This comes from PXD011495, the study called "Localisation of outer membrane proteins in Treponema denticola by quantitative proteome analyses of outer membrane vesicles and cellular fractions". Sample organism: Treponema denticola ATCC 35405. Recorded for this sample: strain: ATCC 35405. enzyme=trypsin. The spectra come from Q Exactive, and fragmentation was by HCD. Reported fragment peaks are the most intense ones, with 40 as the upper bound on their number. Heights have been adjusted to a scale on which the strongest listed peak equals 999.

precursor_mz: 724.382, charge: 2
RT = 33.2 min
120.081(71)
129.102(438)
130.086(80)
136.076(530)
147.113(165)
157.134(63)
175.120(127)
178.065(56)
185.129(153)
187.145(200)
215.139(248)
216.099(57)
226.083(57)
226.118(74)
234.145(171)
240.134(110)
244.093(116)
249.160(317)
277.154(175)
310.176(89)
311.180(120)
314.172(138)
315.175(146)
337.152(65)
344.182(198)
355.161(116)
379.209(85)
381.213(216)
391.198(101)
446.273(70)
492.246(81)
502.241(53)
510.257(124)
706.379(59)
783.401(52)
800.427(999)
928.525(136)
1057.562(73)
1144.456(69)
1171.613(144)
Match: YLNEKPQEISAR, probability 0.99
Modifications: none
Molecular formula: C63H102N18O21
Monoisotopic mass: 1446.7467 Da
Explained intensity: 53%
Cleavages seen: 6 of 11
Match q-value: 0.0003
Species: Treponema denticola
Precursor neutral mass: 1446.749 Da
Order not fixed by the main ion series: Y1-L2, P6-E8, I9-A11
Matched peaks:
120.081(71) = unassigned
129.102(438) = unassigned
130.086(80) = unassigned
136.076(530) = immonium Y
147.113(165) = unassigned
157.134(63) = unassigned
175.120(127) = y1
178.065(56) = unassigned
185.129(153) = unassigned
187.145(200) = unassigned
215.139(248) = unassigned
216.099(57) = internal-NE-CO
226.083(57) = internal-NE-H2O
226.118(74) = internal-PQ
234.145(171) = unassigned
240.134(110) = unassigned
244.093(116) = internal-NE
249.160(317) = a2
277.154(175) = b2
310.176(89) = unassigned
311.180(120) = unassigned
314.172(138) = unassigned
315.175(146) = y3-H2O
337.152(65) = internal-PQE-H2O
344.182(198) = unassigned
355.161(116) = internal-PQE
379.209(85) = unassigned
381.213(216) = unassigned
391.198(101) = b3
446.273(70) = y4
492.246(81) = unassigned
502.241(53) = unassigned
510.257(124) = unassigned
706.379(59) = unassigned
783.401(52) = y7-NH3
800.427(999) = y7
928.525(136) = y8
1057.562(73) = y9
1144.456(69) = unassigned
1171.613(144) = y10